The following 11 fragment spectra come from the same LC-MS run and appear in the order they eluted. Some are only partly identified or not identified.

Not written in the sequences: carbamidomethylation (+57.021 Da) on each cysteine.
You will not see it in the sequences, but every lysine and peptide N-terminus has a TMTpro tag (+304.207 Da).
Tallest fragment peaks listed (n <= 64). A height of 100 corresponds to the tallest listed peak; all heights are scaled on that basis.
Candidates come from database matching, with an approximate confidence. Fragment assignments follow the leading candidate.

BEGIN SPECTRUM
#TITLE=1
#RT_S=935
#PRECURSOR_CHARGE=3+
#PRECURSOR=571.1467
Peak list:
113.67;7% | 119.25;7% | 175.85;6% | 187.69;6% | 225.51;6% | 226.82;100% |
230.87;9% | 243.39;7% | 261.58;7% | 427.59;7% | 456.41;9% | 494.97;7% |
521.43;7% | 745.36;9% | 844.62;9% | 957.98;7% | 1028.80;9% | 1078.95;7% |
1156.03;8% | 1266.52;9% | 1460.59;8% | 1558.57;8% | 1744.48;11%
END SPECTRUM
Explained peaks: none made
Leading candidate: no peptide assigned

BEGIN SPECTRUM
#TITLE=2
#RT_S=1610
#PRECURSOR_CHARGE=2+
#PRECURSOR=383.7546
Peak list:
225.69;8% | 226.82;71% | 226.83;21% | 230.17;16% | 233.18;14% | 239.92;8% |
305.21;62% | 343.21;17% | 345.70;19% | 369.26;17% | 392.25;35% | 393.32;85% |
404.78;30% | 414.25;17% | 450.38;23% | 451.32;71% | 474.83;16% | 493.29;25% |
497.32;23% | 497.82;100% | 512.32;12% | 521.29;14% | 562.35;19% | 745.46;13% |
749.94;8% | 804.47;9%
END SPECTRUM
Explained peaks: none made
Leading candidate: no confident match

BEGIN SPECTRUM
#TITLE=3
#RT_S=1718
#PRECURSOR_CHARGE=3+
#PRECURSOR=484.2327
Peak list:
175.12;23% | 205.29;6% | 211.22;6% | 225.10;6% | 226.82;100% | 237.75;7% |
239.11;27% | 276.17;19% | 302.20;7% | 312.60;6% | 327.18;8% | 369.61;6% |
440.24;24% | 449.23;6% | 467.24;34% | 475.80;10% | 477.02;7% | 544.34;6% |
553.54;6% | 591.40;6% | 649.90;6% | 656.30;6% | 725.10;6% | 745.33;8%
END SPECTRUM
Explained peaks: none made
Leading candidate: unassigned

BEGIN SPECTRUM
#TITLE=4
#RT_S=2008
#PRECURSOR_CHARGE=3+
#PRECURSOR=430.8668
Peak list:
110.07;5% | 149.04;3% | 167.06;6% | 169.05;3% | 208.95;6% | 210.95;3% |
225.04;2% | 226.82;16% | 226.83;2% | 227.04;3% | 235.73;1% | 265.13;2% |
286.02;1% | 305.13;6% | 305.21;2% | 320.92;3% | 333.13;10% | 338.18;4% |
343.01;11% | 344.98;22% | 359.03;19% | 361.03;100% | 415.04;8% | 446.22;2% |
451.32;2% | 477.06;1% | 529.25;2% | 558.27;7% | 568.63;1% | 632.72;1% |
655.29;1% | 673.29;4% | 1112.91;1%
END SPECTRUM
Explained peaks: none made
Leading candidate: no confident match

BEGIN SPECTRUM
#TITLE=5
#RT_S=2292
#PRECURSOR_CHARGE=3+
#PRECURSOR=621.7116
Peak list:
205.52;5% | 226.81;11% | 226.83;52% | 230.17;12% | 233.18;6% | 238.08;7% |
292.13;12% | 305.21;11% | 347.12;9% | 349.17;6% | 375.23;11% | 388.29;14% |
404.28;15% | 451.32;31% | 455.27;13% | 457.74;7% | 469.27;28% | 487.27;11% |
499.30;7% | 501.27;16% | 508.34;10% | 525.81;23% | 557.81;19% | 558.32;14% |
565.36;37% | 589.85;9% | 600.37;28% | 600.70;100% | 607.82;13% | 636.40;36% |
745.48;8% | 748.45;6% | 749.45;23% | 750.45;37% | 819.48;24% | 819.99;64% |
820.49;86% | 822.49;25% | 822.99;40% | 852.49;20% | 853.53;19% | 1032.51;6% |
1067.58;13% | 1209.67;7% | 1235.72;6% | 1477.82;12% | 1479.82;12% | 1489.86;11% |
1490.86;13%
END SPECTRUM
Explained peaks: none made
Leading candidate: unidentified

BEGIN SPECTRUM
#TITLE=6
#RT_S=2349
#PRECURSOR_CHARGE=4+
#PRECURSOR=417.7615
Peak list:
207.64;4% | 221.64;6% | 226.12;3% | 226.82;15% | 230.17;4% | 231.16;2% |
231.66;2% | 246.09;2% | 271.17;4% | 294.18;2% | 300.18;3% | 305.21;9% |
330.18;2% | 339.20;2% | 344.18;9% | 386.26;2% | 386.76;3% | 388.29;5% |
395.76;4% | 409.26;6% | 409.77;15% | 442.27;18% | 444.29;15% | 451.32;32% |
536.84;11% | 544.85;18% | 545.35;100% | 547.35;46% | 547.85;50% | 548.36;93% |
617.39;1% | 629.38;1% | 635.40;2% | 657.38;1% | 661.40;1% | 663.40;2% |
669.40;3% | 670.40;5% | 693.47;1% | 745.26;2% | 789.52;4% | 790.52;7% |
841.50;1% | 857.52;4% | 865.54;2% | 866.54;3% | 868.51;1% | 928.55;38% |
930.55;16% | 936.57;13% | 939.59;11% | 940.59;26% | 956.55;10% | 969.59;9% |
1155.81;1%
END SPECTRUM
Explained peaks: none made
Leading candidate: no reliable match

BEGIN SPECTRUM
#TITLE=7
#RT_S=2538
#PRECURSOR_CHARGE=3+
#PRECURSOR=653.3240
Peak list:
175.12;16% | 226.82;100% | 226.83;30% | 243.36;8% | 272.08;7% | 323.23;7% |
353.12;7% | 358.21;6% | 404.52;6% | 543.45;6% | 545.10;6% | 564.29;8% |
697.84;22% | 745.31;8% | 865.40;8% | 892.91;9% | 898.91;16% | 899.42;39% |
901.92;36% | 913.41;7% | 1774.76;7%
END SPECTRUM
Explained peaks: none made
Leading candidate: no peptide assigned

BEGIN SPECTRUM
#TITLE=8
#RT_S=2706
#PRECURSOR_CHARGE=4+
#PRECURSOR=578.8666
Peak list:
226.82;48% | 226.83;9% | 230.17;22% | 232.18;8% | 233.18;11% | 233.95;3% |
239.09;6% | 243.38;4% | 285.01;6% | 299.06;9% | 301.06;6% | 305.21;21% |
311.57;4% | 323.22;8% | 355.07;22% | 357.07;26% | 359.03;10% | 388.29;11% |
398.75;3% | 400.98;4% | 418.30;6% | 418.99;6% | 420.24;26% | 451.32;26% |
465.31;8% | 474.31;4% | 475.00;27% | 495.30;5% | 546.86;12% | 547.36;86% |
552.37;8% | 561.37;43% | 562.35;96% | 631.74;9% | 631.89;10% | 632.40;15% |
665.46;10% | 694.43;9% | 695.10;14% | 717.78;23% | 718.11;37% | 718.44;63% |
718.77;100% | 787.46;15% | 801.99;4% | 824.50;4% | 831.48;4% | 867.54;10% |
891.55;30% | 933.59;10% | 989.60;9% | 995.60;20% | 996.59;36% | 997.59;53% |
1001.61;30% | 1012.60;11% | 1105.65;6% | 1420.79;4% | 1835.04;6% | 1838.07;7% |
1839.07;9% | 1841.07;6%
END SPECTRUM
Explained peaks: 305.21 whole tag | 420.24 b1 | 451.32 y1 | 495.30 b3 2+ | 552.37 y2 | 631.74 y8 3+ | 665.46 y3 | 824.50 b6 2+ | 891.55 y5 | 989.60 b3
Leading candidate: DHKKPELTK (probable, 90%)

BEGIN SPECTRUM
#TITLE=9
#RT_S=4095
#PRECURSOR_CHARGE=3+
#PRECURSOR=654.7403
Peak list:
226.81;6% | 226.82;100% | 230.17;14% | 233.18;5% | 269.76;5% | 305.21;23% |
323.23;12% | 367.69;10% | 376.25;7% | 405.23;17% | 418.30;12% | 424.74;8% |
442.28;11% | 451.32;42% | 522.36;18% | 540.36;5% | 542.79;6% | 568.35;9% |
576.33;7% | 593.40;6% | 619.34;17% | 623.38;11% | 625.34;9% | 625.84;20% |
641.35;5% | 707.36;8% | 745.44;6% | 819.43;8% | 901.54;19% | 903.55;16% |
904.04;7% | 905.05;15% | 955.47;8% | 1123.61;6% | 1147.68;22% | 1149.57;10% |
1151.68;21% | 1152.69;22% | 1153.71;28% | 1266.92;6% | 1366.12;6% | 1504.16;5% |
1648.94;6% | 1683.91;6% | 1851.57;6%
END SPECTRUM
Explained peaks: none made
Leading candidate: no reliable match

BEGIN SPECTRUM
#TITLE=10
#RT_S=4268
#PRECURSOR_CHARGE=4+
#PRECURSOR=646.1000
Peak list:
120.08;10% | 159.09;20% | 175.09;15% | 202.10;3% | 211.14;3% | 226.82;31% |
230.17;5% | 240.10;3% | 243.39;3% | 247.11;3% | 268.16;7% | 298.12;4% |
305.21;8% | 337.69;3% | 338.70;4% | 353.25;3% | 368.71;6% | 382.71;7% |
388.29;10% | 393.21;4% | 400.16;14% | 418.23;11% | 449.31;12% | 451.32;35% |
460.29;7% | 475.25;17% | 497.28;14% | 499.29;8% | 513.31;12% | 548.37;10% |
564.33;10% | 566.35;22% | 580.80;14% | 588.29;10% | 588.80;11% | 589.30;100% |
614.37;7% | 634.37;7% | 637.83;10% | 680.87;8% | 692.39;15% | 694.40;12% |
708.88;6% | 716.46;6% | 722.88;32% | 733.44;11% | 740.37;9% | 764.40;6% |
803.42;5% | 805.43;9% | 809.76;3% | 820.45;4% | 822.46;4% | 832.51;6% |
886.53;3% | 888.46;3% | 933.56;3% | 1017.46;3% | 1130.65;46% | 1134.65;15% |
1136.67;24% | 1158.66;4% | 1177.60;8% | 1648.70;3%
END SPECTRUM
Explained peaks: none made
Leading candidate: unidentified

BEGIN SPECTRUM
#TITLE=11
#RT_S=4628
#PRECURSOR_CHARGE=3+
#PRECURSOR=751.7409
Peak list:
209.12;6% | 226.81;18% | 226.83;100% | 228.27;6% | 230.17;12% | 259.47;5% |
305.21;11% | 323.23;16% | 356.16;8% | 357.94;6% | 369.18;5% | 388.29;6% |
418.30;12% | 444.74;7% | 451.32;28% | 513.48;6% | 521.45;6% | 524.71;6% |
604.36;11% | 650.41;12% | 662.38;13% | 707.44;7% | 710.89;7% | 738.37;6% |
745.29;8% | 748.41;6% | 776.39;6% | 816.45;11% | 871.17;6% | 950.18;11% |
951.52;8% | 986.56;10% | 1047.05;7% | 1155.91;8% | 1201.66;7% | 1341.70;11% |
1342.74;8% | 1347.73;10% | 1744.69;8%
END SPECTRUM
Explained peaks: none made
Leading candidate: unassigned

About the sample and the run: This sample is of Bdellovibrio bacteriovorus HD100 origin. Experimental condition: strain: HD100 and K-12 MG1655; material: cell pellet; genotype: wild type; medium: Ca/HEPES buffer. Proteins were digested with trypsin. The mass spectrometer used for acquisition was Orbitrap Fusion Lumos.